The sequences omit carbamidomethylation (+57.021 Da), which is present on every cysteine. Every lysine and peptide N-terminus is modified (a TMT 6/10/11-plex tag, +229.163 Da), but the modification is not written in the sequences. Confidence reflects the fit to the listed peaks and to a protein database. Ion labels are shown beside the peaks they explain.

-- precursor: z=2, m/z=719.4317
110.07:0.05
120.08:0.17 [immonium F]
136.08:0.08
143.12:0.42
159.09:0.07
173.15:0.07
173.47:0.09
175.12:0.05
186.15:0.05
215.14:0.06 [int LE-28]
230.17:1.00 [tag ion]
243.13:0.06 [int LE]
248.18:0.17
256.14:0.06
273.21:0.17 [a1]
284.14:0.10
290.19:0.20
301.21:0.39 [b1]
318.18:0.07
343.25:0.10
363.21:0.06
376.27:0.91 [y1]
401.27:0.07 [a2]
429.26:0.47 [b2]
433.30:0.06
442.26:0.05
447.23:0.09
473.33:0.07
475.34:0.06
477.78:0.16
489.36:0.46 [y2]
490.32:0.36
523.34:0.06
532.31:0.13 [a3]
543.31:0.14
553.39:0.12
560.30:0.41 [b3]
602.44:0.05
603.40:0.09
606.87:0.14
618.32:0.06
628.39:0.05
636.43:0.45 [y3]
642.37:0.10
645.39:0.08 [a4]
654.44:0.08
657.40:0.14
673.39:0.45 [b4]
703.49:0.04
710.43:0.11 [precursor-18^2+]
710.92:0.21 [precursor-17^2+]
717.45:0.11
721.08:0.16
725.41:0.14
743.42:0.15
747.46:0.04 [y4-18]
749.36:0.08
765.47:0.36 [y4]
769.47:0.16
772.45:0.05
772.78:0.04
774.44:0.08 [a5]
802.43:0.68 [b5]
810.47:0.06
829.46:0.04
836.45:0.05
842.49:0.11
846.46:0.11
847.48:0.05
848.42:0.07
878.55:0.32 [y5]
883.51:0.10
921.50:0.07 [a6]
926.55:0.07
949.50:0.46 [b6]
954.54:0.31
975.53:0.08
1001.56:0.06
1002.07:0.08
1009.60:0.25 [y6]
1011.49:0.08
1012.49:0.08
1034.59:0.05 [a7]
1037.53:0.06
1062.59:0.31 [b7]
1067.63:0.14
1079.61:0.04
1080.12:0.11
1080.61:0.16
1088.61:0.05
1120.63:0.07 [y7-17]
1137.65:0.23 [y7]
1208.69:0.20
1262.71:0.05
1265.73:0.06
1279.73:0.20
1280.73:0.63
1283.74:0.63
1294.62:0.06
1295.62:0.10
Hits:
1. AQMLEFIK - 99%
Chemical formula: C61[13C]8H114N12[15N]2O16S
Explained intensity: 51%
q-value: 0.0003
Source protein: Uncharacterized protein (CTHT_0062650, G0SE67)
Species: Chaetomium thermophilum
Observed mass: 1436.849 Da

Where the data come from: The sample was sourced from Thermochaetoides thermophila. The sample: strain: CGMCC 3.17990; material: mycelium; medium: CCM medium; time: 3 days growth; temperature: 30, 50 and 55 °C mixed in one TMT set; fraction: 17. Proteins were cut into peptides with trypsin. Instrument = Q Exactive Plus; fragmentation = HCD.